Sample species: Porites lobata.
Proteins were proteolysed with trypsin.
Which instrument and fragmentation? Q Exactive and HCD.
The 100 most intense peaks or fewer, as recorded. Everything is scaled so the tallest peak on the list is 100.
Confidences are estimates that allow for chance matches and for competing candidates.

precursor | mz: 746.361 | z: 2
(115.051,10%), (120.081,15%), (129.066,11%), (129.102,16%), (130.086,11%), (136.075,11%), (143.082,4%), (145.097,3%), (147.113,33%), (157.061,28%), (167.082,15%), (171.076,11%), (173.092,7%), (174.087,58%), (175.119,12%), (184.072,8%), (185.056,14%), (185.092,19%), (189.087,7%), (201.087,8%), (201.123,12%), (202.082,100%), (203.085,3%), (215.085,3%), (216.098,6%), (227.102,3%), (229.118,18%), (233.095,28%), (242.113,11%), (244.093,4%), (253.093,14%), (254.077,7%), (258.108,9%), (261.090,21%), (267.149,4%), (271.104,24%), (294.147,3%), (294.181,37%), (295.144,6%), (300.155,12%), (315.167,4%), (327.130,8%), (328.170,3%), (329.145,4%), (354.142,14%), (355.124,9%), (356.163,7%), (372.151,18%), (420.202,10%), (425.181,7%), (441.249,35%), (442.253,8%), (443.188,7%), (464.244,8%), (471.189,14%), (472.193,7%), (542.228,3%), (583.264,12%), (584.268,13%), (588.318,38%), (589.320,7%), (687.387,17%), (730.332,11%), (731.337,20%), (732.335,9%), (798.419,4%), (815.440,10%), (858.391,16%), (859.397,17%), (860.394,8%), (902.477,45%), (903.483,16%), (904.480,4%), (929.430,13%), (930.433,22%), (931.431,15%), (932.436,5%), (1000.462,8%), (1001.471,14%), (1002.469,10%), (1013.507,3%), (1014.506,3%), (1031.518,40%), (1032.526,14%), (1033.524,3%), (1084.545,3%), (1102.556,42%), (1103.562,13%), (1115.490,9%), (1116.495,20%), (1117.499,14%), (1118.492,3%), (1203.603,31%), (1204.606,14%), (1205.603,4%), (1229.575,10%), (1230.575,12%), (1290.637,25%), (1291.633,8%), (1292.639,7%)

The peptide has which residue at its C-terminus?
Lysine [K].

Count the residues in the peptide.
A total of 13 residues.

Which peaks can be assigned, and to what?
120.081 is F immonium, 129.102 is y1-H2O+, 130.086 is y1-NH3+, 145.097 is int. TA-CO, 147.113 is y1+, 171.076 is int. ST-H2O, 173.092 is int. TA, 174.087 is a2+, 184.072 is b2-H2O+, 185.056 is b2-NH3+, 189.087 is int. ST, 201.087 is int. AE, 202.082 is b2+, 203.085 is b2+ isotope, 216.098 is int. SQ, 267.149 is int. FF-CO, 271.104 is b3-H2O+, 294.181 is y2+, 295.144 is int. FF, 315.167 is int. SQV, 372.151 is b4-H2O+, 441.249 is y3+, 442.253 is y3+ isotope, 443.188 is b5-H2O+, 588.318 is y4+, 589.320 is y4+ isotope, 687.387 is y5+, 798.419 is y6-NH3+, 815.440 is y6+, 902.477 is y7+, 903.483 is y7+ isotope, 904.480 is y7+ 2nd isotope, 1013.507 is y8-H2O+, 1014.506 is y8-H2O+ isotope, 1031.518 is y8+, 1032.526 is y8+ isotope, 1033.524 is y8+ 2nd isotope, 1084.545 is y9-H2O+, 1102.556 is y9+, 1103.562 is y9+ isotope, 1203.603 is y10+, 1204.606 is y10+ isotope, 1205.603 is y10+ 2nd isotope, 1290.637 is y11+, 1291.633 is y11+ isotope, 1292.639 is y11+ 2nd isotope

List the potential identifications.
NSSTAESQVFFFK (very strong, 99%)

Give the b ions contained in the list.
b2.

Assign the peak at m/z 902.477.
mz=902.477; ion=y7+; description=the last 7 residues (SQVFFFK), charge 1+

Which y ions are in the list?
y1, y2, y3, y4, y5, y6, y7, y8, y9, y10 and y11.

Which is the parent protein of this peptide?
14-3-3 domain-containing protein (PLOB_00047453, A0ABN8PSX7), residues 118 to 130.